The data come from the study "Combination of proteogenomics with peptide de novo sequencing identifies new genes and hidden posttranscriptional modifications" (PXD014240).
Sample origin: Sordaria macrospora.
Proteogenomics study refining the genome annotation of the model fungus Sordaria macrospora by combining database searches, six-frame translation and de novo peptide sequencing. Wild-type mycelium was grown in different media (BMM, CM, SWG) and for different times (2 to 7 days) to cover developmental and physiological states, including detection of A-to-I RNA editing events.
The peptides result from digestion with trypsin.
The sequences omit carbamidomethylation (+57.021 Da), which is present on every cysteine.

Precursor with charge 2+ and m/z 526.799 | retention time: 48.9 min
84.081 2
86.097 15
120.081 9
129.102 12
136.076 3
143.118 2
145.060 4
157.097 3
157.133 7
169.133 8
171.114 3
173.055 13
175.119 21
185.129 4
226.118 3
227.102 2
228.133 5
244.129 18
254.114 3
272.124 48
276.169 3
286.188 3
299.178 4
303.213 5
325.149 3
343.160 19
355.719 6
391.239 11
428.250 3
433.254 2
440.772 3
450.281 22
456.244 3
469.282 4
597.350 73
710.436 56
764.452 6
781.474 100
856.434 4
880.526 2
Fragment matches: 175.119 y1, 303.213 y2, 450.281 y3, 597.350 y4, 299.178 y4++, 710.436 y5, 355.719 y5++, 781.474 y6, 391.239 y6++, 440.772 y7++, 469.282 y8++, 173.055 b2, 272.124 b3, 343.160 b4, 456.244 b5, 286.188 y2-NH3, 433.254 y3-NH3, 254.114 b3-H2O, 325.149 b4-H2O, 145.060 a2, 244.129 a3, 428.250 a5, 129.102 int. GV-CO, 143.118 int. VA-CO, 157.097 int. GV, 157.133 int. AL-CO, 171.114 int. VA, 185.129 int. AL, 228.133 int. GVA, 276.169 int. FK, 84.081 immonium K-NH3, 86.097 immonium L/I, 120.081 immonium F
Top candidate: DGVALFFKR
Match confidence: 99%
Modifications: none | Theoretical neutral mass: 1051.5815 Da | Cleavages seen: 8 of 8 | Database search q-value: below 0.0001 | Source protein: Hsp90 chaperone protein kinase-targeting subunit (SMACR_01906, A0A8S8ZTC9) | Protein's organism: Sordaria macrospora | Stretches of unproven order: none